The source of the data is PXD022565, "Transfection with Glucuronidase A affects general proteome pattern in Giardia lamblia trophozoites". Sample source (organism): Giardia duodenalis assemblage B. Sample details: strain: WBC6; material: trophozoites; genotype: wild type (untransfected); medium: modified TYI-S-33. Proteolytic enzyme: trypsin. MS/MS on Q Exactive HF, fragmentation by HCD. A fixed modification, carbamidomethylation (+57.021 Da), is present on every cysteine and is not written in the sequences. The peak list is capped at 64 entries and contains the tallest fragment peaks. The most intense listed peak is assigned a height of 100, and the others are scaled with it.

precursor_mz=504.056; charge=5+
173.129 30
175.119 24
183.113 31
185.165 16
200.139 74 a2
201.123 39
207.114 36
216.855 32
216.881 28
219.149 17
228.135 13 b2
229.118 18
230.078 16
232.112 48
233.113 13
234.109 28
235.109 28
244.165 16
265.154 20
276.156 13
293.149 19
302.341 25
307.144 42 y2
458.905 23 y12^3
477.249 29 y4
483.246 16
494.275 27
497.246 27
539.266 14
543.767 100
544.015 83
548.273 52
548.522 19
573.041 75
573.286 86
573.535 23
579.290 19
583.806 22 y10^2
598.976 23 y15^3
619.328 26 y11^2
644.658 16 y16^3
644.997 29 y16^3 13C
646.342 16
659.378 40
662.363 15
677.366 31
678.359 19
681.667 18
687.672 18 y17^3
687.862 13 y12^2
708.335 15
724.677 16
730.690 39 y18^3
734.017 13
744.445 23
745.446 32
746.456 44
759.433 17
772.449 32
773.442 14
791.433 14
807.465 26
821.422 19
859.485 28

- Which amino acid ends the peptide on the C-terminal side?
  K = lysine.

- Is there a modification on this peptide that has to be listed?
  None to report.

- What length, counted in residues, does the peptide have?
  It has 21 residues.

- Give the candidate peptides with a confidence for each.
  1. NLVEEHYKEHAARPFFAGLCK (99%)